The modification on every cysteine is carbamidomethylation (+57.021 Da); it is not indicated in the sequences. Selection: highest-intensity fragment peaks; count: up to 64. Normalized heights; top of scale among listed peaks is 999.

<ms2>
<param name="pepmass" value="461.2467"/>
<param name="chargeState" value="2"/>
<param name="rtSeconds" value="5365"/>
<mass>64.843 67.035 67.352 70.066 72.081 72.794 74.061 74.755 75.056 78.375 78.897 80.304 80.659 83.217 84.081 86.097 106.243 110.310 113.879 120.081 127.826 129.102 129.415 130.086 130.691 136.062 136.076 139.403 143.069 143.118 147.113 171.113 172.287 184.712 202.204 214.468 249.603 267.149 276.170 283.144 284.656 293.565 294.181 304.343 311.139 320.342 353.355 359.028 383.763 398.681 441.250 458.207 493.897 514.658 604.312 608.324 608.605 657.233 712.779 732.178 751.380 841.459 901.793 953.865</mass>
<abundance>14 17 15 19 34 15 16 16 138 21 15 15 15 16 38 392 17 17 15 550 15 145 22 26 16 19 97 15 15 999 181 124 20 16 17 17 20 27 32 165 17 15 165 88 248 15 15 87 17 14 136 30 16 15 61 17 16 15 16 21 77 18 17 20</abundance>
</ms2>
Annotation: 147.113 y1 +K; 294.181 y2 +F; 441.250 y3 +F; 604.312 y4 +Y; 751.380 y5 +F; 171.113 b2 +GI; 129.102 y1-H2O; 130.086 y1-NH3; 276.170 y2-H2O; 143.118 a2; 283.144 internal FY-CO; 311.139 internal FY; 458.207 internal FYF; 84.081 imm(K-NH3); 86.097 imm(L/I); 120.081 imm(F); 136.076 imm(Y)
Call: GIFYFFK (confidence 0.99)
Modifications: none
Elemental formula: C50H64N8O9
Theoretical neutral mass: 920.4796 Da

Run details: Digest: trypsin. Spectra were acquired on Q Exactive.